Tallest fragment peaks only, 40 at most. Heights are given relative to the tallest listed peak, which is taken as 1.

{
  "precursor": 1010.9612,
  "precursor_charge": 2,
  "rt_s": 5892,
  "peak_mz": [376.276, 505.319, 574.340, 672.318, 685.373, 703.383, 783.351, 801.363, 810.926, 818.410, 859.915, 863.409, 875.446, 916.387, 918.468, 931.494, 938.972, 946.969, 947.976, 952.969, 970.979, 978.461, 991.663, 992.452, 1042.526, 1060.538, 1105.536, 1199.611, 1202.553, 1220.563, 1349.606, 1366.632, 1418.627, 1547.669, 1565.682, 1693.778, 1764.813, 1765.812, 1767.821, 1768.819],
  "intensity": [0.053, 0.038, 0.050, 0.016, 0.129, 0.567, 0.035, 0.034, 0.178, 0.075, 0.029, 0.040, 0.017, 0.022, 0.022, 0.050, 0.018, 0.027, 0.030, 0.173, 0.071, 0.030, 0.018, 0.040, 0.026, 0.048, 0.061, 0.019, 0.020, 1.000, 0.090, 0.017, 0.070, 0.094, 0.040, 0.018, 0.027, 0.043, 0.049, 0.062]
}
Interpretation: [Acetyl]-MEYQLREIDES[Phospho]EK[TMT6plex] 99%
Modifications: acetylation on the N-terminus, phosphorylation on S11 and a TMT 6/10/11-plex tag on K13
Formula: C80[13C]4H135N19[15N]O33PS
Mass error: +0.8 ppm
Explained intensity: 76%
Bonds covered: 8 of 12
Protein: ethanolamine kinase (PF3D7_1124600, Q8IIB7)
Precursor neutral mass: 2019.908 Da
Peak labels: 376.276 y1, 505.319 y2, 672.318 y3, 801.363 y4, 916.387 y5, 859.915 y11^2, 863.409 b6, 992.452 b7, 1105.536 b8, 1220.563 b9, 1349.606 b10, 574.340 y3-H3PO4, 703.383 y4-H3PO4, 783.351 y4-H2O, 818.410 y5-H3PO4, 931.494 y6-H3PO4, 1060.538 y7-H3PO4, 810.926 y11-H3PO4^2, 875.446 y12-H3PO4^2, 1202.553 b9-H2O, 1418.627 b11-H3PO4, 1547.669 b12-H3PO4

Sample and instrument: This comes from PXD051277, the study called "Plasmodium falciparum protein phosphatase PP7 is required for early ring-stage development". The analysed material came from Plasmodium falciparum 3D7. Recorded for this sample: strain: 3D7 DiCre PP7-HA:loxP; material: schizonts (saponin-lysed parasite pellet); medium: RPMI 1640 with Albumax II in human erythrocytes; extract: SMOAC phosphopeptide enrichment, basic reversed-phase fractionation; tmt channels: vehicle (DMSO) vs rapamycin-induced PP7 disruption, 5 each; fraction: fraction 4. Enzymatic digestion was performed using trypsin. These are CID spectra acquired on Orbitrap Eclipse.